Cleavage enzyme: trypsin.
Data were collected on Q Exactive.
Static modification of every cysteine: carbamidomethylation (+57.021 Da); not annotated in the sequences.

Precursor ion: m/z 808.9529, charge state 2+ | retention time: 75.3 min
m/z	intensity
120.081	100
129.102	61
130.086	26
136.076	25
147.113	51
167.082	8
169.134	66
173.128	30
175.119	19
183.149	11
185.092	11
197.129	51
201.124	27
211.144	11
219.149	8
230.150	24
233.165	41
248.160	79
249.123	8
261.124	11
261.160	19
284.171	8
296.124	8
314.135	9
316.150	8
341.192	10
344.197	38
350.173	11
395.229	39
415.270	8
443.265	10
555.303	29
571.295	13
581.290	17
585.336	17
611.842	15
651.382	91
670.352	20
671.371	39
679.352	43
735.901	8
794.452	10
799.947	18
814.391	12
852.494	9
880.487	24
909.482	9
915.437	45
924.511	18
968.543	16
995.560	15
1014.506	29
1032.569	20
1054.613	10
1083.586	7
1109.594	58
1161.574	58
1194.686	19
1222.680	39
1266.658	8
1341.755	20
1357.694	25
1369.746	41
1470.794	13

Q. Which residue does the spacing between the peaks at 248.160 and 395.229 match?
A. The interval measures 147.069 and matches phenylalanine (F), residue mass 147.068.

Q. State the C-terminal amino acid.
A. K, that is, lysine.

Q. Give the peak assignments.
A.
- imm(F), 120.08
- y1-H2O, 129.10
- y1-NH3, 130.09
- y1, 147.11
- a2, 173.13
- internal-PL-CO, 183.15
- b2, 201.12
- internal-PL, 211.14
- y2-H2O, 230.15
- y2, 248.16
- internal-FT, 249.12
- b3, 316.15
- y3, 395.23
- b10^2, 555.30
- b5, 585.34
- b11^2, 611.84
- y11^2, 651.38
- b13^2, 735.90
- p-H2O^2, 799.95
- b8, 924.51
- b9, 995.56
- y9, 1032.57
- b10, 1109.59
- a11, 1194.69
- b11, 1222.68
- a12, 1341.76
- b12, 1369.75
- b13, 1470.79

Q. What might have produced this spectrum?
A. TVDLRPLEANLFTK (99%)
Likely co-fragmented peptide: FIPVFVTENMVGHK/2 at m/z 809.42, with b2 261.16, y2 284.17, y3 341.19, y7 814.39, y8 915.44, y9 1014.51, y10 1161.57, y12 1357.69